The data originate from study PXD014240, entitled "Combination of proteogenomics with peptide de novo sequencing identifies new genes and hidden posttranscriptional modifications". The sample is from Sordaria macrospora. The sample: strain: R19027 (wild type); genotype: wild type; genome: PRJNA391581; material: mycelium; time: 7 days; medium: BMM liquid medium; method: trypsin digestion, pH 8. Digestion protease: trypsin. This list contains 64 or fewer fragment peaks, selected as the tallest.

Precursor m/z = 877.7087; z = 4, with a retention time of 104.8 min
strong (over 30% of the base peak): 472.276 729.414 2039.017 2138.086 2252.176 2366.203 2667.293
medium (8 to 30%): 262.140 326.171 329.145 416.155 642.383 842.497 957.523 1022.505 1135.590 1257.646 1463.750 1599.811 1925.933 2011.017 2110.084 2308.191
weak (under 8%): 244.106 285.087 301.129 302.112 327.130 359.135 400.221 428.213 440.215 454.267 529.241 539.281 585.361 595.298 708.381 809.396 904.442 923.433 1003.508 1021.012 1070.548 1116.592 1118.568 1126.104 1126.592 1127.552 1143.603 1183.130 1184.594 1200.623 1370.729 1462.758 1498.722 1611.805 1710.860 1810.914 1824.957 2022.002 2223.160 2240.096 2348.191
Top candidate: DVNVPFHNVLPMVHPNDLVIGGWDISGLPLDK (0.99)
PTMs: none; Precursor mass error: +1.0 ppm; Explained intensity: 76%; Bond coverage: 22 of 31; Organism: Sordaria macrospora; Measured neutral mass: 3506.806 Da
Explained peaks: int(GW) = 244.11 | y2 = 262.14 | int(GGW) = 301.13 | int(WD) = 302.11 | int(PLD) = 326.17 | int(PND) = 327.13 | b3 = 329.15 | int(GWD) = 359.14 | a4 = 400.22 | int(GGWD) = 416.16 | b4 = 428.21 | int(PNDL) = 440.22 | y4-H2O = 454.27 | y4 = 472.28 | int(PNDLV) = 539.28 | y5 = 585.36 | int(PFHNV) = 595.30 | y6 = 642.38 | int(PFHNVL) = 708.38 | y7 = 729.41 | b7 = 809.40 | y8 = 842.50 | b8 = 923.43 | y9 = 957.52 | b9 = 1022.51 | b10-NH3 = 1118.57 | b10 = 1135.59 | y10 = 1143.60 | y11 = 1200.62 | y12 = 1257.65 | y13 = 1370.73 | b13 = 1462.76 | b13 isotope = 1463.75 | b14 = 1599.81 | b16 = 1810.91 | b17 = 1925.93 | a18 = 2011.02 | b18-NH3 = 2022.00 | b18 = 2039.02 | a19 = 2110.08 | b19 = 2138.09 | b21 = 2308.19 | b22-NH3 = 2348.19